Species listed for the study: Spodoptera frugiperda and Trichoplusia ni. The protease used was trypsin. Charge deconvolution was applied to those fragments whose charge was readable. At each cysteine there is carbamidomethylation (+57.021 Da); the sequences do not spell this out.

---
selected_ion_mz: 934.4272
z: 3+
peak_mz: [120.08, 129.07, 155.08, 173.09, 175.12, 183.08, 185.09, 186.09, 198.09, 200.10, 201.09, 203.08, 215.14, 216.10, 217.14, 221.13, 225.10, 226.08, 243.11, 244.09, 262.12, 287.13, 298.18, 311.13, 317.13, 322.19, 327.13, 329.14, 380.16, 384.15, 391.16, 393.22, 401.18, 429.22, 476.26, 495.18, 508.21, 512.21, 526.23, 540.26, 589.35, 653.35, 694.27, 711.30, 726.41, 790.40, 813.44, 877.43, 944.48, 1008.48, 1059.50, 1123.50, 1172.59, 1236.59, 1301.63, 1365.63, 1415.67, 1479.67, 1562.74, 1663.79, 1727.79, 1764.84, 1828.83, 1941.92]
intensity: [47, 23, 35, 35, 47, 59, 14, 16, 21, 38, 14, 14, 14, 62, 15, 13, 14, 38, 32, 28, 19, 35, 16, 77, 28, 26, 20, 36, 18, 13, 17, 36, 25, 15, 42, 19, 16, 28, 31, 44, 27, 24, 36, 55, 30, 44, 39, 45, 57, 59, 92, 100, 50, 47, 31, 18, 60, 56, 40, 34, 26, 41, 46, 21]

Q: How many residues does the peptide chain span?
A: The peptide has 24 residues.

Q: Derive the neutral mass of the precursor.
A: 2800.260 Da, found by subtracting 1.00728 from the m/z and multiplying the difference by 3.

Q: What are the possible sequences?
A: EAQNTNAMLTTFNEIDMSHIM(+15.99)AFR
Confidence: 99%

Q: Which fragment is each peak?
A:
175.12,y1 +R
322.19,y2 +F
393.22,y3 +A
540.26,y4 +M(+15.99)
653.35,y5 +I
790.40,y6 +H
877.43,y7 +S
1008.48,y8 +M
1123.50,y9 +D
1236.59,y10 +I
1365.63,y11 +E
1479.67,y12 +N
1727.79,y14 +TF
1828.83,y15 +T
1941.92,y16 +L
201.09,b2 +EA
329.14,b3 +Q
476.26,y4-CH4SO
262.12,y4-NH3^2
589.35,y5-CH4SO
726.41,y6-CH4SO
813.44,y7-CH4SO
944.48,y8-CH4SO
1059.50,y9-CH4SO
1172.59,y10-CH4SO
1301.63,y11-CH4SO
1415.67,y12-CH4SO
1562.74,y13-CH4SO
1663.79,y14-CH4SO
1764.84,y15-CH4SO
183.08,b2-H2O
311.13,b3-H2O
526.23,b5-H2O
711.30,b7-H2O
173.09,a2
186.09,internal-NA
198.09,internal-NT-H2O
200.10,internal-AQ
203.08,internal-AM
215.14,internal-LT
216.10,internal-NT
225.10,internal-SH
226.08,internal-NE-H2O
243.11,internal-QN
244.09,internal-NE
287.13,internal-TNA
317.13,internal-NAM
391.16,internal-FNE
401.18,internal-NTNA
120.08,imm. F

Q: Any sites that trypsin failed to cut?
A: It has none.